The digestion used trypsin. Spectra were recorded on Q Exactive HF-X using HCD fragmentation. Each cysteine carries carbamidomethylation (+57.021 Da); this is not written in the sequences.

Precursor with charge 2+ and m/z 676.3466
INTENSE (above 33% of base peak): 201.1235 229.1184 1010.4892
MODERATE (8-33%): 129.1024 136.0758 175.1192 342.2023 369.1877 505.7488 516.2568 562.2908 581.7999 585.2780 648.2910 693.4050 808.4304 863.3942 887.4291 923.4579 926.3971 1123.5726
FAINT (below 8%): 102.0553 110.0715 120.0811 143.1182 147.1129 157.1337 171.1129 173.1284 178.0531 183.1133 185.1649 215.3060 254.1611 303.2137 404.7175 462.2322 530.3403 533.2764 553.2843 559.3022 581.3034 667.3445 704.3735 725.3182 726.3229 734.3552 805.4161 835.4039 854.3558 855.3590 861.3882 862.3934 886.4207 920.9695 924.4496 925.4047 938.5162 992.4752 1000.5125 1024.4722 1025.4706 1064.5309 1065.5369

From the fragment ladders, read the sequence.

Precursor at m/z 676.3466 and 2+, hence neutral mass 1350.679 Da.

Starting from water plus a proton (19.018), the y series reads from the C-terminus:
y1 175.1192: +156.1014 = R
y2 303.2137: +128.0945 = K
y4 530.3403: +227.1266 = a gap that may be A + R, or L/I + N, or Q + V (this step gives no order)
y5 693.4050: +163.0647 = Y
y6 808.4304: +115.0254 = D
y7 923.4579: +115.0275 = D
y8 1010.4892: +87.0313 = S
y9 1123.5726: +113.0834 = L/I
Step from the last y ion to MH+: 228.11 = a gap that may be D + L/I, or E + V (this step gives no order)

Take a proton (1.007) as the start and read the b series from the N-terminus:
b2 229.1184: +228.1111 = a gap that may be D + L/I, or E + V, or M + P (this step gives no order)
b3 342.2023: +113.0839 = L/I

Putting the steps together: [228.1111]LSDDY[227.1266]KR. This is not a full sequence. Read L as L or I.

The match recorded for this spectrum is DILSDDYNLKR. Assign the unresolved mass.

228.1111: DI, 228.111 by calculation
227.1266: NL, 227.127 by calculation
The peptide's calculated mass is 1350.678 Da.

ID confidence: 0.99
Peak identities: 201.12 = a2, 229.12 = b2, 1010.49 = y8, 1123.57 = y9, 562.29 = y9²⁺, 175.12 = y1, 923.46 = y7, 505.75 = y8²⁺, 693.41 = y5, 808.43 = y6, 342.20 = b3, 136.08 = imm(Y), 992.48 = y8-H2O, 303.21 = y2, 462.23 = y7²⁺, 530.34 = y4, 553.28 = y9-H2O²⁺, 404.72 = y6²⁺, 667.34 = precursor-H2O²⁺